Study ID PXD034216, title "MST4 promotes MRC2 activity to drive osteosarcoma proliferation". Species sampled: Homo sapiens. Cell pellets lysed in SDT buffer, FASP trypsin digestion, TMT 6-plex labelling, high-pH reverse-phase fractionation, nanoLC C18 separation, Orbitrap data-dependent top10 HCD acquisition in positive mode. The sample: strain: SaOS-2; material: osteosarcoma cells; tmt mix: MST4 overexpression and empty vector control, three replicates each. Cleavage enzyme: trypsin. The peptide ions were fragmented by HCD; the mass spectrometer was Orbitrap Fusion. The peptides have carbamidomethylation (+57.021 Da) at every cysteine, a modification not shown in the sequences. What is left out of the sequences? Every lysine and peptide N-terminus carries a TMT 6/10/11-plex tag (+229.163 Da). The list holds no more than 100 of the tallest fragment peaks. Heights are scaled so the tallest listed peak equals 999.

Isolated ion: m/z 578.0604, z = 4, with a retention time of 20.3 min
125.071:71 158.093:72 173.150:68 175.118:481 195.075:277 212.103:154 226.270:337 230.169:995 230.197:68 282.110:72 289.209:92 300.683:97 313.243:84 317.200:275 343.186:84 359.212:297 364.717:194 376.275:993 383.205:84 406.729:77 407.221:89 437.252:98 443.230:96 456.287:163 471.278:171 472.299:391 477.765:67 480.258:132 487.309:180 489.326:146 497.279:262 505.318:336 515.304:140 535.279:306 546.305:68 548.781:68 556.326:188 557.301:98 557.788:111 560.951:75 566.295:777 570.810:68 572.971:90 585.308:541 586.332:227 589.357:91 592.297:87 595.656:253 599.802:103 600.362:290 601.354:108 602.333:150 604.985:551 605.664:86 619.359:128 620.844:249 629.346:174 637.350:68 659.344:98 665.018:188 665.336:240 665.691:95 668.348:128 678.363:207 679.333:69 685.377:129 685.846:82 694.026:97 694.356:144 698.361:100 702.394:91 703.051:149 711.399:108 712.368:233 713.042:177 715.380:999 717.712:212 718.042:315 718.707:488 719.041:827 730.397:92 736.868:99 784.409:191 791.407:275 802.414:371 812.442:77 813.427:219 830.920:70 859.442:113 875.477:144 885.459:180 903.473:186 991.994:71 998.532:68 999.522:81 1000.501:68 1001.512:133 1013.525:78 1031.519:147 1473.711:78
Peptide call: SPGTRPEDEAEGKPPQR
Certainty: high, 99%
Molecular formula: C92[13C]8H163N27[15N]2O33 | Calculated mass: 2308.2177 Da | Precursor mass error: -2.3 ppm | Intensity explained: 27% | Bonds covered: 10 of 16 | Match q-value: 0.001 | Protein: Sodium- and chloride-dependent taurine transporter (SLC6A6, P31641) | Neutral mass: 2308.212 Da | Order not shown by the fragments: P2-G3, T4-R5, P6-E7, A10-E11, G12-K13, P15-Q16
Fragment ions: {"y1-NH3": 158.093, "y1": 175.118, "tag ion": 230.169, "a1": 289.209, "b1": 317.200, "b5(2+)": 364.717, "y3-NH3": 383.205, "y6(2+)": 456.287, "b3": 471.278, "b7(2+)": 477.765, "y4-NH3": 480.258, "y4": 497.279, "b8(2+)": 535.279, "y8(2+)": 556.326, "b9(2+)": 599.802, "b13(3+)": 604.985, "y9(2+)": 620.844, "b14(3+)": 637.350, "y16(3+)": 665.018, "y10(2+)": 678.363, "b5-NH3": 711.399, "b16(3+)": 712.368, "y12(2+)": 791.407}